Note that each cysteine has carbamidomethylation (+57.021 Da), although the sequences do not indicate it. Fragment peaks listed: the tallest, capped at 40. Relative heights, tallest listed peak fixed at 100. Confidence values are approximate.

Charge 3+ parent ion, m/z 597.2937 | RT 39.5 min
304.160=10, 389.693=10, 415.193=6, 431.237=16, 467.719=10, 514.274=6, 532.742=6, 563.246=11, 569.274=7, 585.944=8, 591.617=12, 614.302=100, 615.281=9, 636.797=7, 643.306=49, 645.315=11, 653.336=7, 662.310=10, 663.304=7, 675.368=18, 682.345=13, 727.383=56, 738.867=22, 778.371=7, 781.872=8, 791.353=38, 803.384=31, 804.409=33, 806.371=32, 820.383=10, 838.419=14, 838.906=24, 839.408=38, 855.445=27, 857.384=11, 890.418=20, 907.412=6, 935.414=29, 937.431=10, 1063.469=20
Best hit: DIREEYEQLNNT[Dehydrated]QR [very low, 35%]; else another sequence or form [medium, 65%]
Neutral mass: 1788.859 Da
Assignments:
internal-REE: 415.19
prec-17^3: 591.62
y(5): 614.30
b(10)-18^2: 636.80
b(5): 643.31
y(6): 727.38
a(6): 778.37
b(6): 806.37
y(7)-17: 838.42
y(7): 855.45
a(7): 907.41
b(7): 935.41
b(8): 1063.47

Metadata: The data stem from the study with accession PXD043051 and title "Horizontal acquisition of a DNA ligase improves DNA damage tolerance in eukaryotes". The sample under study is from Adineta vaga. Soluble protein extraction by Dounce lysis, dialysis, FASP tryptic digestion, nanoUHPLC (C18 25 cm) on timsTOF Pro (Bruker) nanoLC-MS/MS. Recorded for this sample: material: whole animal soluble protein extract. Protein digestion was performed with trypsin. Instrument: timsTOF Pro.